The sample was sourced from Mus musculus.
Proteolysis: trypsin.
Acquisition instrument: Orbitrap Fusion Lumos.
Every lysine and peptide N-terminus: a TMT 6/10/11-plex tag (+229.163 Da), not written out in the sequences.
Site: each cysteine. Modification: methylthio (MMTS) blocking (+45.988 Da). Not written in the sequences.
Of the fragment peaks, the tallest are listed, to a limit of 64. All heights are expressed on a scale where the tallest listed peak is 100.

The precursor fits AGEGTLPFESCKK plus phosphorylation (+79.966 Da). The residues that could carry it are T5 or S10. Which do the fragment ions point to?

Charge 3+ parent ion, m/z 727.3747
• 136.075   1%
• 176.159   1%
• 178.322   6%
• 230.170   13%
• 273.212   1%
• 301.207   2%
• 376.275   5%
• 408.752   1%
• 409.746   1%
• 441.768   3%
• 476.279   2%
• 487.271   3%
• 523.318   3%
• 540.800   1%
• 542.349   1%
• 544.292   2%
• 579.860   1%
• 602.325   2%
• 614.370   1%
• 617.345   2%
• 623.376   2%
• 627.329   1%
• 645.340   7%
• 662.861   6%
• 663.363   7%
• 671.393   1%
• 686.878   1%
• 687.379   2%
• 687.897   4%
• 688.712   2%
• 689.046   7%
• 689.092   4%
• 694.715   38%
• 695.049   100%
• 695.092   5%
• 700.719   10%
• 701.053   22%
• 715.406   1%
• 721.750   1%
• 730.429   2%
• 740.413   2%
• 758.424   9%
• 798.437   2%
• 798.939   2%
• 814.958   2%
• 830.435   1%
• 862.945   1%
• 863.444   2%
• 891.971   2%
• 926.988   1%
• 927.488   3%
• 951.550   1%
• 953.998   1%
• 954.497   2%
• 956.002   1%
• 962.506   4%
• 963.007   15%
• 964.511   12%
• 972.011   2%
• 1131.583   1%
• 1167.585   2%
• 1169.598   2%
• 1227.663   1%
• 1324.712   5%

b5 at 645.340, b6 at 758.424 and b9 at 1131.583: consistent with S10, not with T5. The modification is located at S10, i.e. AGEGTLPFES[+79.9663]CKK.

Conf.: 0.99
Ions assigned: 230.170: whole tag | 273.212: a1 | 301.207: b1 | 376.275: y1 | 441.768: y3²⁺ | 476.279: y4-H3PO4²⁺ | 487.271: b3 | 540.800: y5-H3PO4²⁺ | 544.292: b4 | 617.345: a5 | 627.329: b5-H2O | 645.340: b5 | 662.861: y7-H3PO4²⁺ | 663.363: y7-H3PO4²⁺ isotope | 694.715: parent-H3PO4³⁺ | 730.429: a6 | 740.413: b6-H2O | 758.424: b6 | 798.437: y10-H3PO4²⁺ | 798.939: y10-H3PO4²⁺ isotope | 951.550: y4-H3PO4 | 1131.583: b9 | 1227.663: y6-H3PO4 | 1324.712: y7-H3PO4